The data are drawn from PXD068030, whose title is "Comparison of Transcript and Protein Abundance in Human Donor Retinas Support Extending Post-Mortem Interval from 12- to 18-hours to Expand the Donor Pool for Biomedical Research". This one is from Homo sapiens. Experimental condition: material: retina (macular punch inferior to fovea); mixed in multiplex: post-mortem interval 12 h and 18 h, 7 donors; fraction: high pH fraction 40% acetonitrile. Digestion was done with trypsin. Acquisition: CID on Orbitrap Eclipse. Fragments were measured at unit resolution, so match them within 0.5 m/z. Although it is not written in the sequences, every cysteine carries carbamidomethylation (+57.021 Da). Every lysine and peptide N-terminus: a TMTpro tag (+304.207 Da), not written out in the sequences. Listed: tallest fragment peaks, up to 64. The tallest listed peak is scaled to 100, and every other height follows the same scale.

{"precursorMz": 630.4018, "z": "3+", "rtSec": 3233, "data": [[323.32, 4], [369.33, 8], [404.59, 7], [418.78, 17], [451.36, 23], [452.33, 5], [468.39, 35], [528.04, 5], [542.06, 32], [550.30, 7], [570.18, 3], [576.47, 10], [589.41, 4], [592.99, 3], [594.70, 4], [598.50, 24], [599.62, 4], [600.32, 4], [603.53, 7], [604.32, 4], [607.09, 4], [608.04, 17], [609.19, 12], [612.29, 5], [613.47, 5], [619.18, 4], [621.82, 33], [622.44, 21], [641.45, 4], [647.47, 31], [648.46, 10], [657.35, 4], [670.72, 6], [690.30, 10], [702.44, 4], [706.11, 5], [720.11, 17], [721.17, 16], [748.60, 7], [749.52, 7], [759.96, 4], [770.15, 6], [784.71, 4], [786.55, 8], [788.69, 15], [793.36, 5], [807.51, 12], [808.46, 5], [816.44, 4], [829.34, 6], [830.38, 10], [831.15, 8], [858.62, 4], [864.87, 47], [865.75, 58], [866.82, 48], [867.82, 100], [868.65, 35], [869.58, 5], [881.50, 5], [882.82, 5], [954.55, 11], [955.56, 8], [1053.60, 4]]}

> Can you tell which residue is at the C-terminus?
Lysine (K).

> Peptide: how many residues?
It has 8 residues.

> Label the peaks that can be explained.
b3^2	468.39
b5^2	621.82
b4^2	542.06
y3	647.47
y1	451.36
b7^2	720.11
b2^2	418.78
y4	807.51
y5	954.55
y3 M+1	648.46
y5 M+1	955.56
y2	550.30
y4 M+1	808.46
y1 M+1	452.33
y6	1053.60

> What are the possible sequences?
KVVFCPVK
Probability correct: 0.99
Could also be: none in contention

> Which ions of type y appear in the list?
y1, y2, y3, y4, y5 and y6.

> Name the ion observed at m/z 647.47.
Peak at m/z 647.47, assigned y3: the last 3 residues (PVK), charge 1+.